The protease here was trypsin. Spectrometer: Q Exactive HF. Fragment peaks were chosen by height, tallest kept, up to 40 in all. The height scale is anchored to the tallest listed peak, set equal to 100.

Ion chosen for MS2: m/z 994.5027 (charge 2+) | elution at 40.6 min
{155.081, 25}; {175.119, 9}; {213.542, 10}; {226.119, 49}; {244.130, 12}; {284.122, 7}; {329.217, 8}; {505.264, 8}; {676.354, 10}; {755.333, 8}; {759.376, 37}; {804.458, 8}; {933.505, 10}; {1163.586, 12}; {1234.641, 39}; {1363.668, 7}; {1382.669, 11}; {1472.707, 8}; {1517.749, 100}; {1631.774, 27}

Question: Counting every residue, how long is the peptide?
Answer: It contains 19 residues.

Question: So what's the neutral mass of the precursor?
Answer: Using (m/z − 1.00728) × 2, the mass is 1986.991 Da.

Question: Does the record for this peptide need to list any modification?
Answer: No modification to report.

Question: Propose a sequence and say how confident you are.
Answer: ATAINPGEATEEKVSLSDR
Posterior probability: 99%

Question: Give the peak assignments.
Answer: 175.119 [y1]; 676.354 [y6]; 804.458 [y7]; 933.505 [y8]; 1163.586 [y10]; 1234.641 [y11]; 1363.668 [y12]; 1517.749 [y14]; 759.376 [y14^2]; 1631.774 [y15]; 244.130 [b3]; 155.081 [b2-H2O]; 226.119 [b3-H2O]; 284.122 [PGE internal]

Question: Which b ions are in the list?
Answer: b3.

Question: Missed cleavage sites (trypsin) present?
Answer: Uncut after K13; total 1.